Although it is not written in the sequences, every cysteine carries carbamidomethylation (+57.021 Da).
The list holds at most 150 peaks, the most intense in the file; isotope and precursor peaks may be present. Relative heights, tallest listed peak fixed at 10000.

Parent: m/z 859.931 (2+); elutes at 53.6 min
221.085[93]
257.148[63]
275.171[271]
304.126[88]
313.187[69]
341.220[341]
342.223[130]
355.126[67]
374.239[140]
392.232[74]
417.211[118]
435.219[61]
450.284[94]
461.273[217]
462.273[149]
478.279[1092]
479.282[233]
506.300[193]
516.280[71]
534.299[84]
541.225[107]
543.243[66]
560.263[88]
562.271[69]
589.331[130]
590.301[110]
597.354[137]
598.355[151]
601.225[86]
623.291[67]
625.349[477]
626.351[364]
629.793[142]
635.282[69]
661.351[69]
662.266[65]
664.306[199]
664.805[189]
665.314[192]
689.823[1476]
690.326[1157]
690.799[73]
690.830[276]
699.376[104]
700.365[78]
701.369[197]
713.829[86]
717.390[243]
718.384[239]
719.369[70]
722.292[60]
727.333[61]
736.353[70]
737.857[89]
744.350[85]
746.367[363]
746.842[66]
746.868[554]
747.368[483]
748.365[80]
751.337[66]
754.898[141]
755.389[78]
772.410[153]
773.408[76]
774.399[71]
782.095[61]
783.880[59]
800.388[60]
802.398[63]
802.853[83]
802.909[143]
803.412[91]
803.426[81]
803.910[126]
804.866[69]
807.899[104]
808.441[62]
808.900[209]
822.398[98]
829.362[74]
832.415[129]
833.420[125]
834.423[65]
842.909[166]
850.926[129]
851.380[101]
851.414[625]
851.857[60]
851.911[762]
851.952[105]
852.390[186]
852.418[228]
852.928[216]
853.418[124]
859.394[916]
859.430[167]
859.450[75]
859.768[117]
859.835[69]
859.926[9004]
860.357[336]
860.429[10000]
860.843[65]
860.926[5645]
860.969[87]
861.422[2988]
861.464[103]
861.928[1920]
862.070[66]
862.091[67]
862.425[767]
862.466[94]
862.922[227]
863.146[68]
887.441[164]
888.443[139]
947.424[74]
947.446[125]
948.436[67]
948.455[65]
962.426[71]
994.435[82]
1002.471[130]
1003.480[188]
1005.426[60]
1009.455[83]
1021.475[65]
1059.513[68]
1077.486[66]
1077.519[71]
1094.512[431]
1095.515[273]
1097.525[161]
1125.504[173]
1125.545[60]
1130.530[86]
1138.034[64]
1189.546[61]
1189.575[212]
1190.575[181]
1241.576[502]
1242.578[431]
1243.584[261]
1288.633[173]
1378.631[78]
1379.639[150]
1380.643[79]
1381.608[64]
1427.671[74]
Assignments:
ion	m/z
prec 2+ isotope	860.429
prec 2+	859.926
prec 2+ 2nd isotope	860.926
prec 2+ 3rd isotope	861.422
y11 2+	689.823
y11 2+ isotope	690.326
b4	478.279
prec-NH3 2+ isotope	851.911
prec-NH3 2+	851.414
y12 2+ isotope	746.868
y10	1241.576
y12 2+ 2nd isotope	747.368
b5	625.349
y9	1094.512
y10 isotope	1242.578
b5 isotope	626.351
y12 2+	746.367
b3	341.220
y11 2+ 2nd isotope	690.830
y9 isotope	1095.515
y2	275.171
y10 2nd isotope	1243.584
y6	717.390
b4 isotope	479.282
prec-NH3 2+ 2nd isotope	852.418
y4	461.273
b11-H2O 2+	664.306
b11-H2O 2+ isotope	664.805
b7	887.441
b6	772.410
y13 2+	802.909
b10 2+	629.793
y3	374.239
b7 isotope	888.443
a5	597.354
b3 isotope	342.223
y5	589.331
b8	1002.471
prec-H2O 2+	850.926
y7	832.415
y13 2+ 2nd isotope	803.910
y8	947.446
y7 isotope	833.420
y6-H2O	699.376
a4	450.284
y13 2+ isotope	803.412
y12-NH3 2+	737.857
b9	1130.530
b6-NH3	755.389
y11	1378.631
y6-NH3	700.365
b6 isotope	773.408
a7	859.450
b12-NH3	1427.671
y9-NH3	1077.486
y7 2nd isotope	834.423
y8 isotope	948.455
b7-H2O 2+	435.219
Interpretation: NLIHFFDDQQSVQK (prob. 99%)
Chemical formula: C77H115N21O24; Calculated monoisotopic mass: 1717.8424 Da; Explained intensity: 77%; Bond coverage: 12 of 13; Precursor neutral mass: 1717.847 Da; Peptide ends: one end was not made by the enzyme

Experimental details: The sample derives from Adineta vaga. Sample conditions: material: whole animal soluble protein extract. The digestion used trypsin. The instrument in this experiment was timsTOF Pro.